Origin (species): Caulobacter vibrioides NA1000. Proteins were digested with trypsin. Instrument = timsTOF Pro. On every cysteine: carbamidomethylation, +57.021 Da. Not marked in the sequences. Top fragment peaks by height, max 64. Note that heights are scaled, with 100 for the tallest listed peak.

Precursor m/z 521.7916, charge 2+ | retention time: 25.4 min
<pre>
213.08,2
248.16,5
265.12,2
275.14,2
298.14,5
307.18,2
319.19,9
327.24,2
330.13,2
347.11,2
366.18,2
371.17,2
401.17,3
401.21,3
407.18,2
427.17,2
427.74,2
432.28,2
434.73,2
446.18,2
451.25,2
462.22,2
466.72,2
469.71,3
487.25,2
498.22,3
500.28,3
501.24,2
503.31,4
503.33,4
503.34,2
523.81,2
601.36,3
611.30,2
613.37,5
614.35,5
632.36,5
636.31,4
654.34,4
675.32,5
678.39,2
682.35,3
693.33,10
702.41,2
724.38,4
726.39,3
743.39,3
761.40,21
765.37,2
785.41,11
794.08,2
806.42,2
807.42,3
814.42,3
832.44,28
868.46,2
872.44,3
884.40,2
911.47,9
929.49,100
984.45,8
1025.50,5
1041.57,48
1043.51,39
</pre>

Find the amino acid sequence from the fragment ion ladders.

Precursor: m/z 521.7916; charge: 2+; neutral mass: 1041.569 Da.

The y ladder begins at 19.018 (water plus a proton) and is read from the C-terminus:
y2 248.16: +229.14 = a gap (could be K + T, in either order)
y3 319.19: +71.03 = A
y4 432.28: +113.09 = L/I
y5 503.33: +71.05 = A
y6 632.36: +129.03 = E
y7 761.40: +129.04 = perhaps E
y8 832.44: +71.04 = A
y9 929.49: +97.05 = P
Subtract the last y ion from the whole peptide (MH+): 113.09 = L/I

The b-ion series, read from the N-terminus, with a start of 1.007 (one proton):
b 611.30: +610.29 = an unresolved gap
b 724.38: +113.08 = L/I
What is left from the last b ion to MH+ less water: 300.19 = an unresolved gap

Combined: LPA<gap 129.04>EALA<gap 229.14>. These steps give only the mass of each gap. Leu and Ile weigh the same, so both are written L.

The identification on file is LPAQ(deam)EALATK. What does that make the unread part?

129.04 = Q(deam) (calculated 129.043)
229.14 = TK (calculated 229.143)
The whole peptide comes to 1041.571 Da, against 1041.569 measured.

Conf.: almost certain, 99%
Peak annotations:
- 248.16: y2
- 298.14: int PAQ(deam)
- 319.19: y3
- 330.13: int AQ(deam)E
- 401.17: int AQ(deam)EA
- 432.28: y4
- 498.22: int PAQ(deam)EA
- 503.33: y5
- 611.30: b6
- 614.35: y6-H2O
- 632.36: y6
- 724.38: b7
- 743.39: y7-H2O
- 761.40: y7
- 814.42: y8-H2O
- 832.44: y8
- 911.47: y9-H2O
- 929.49: y9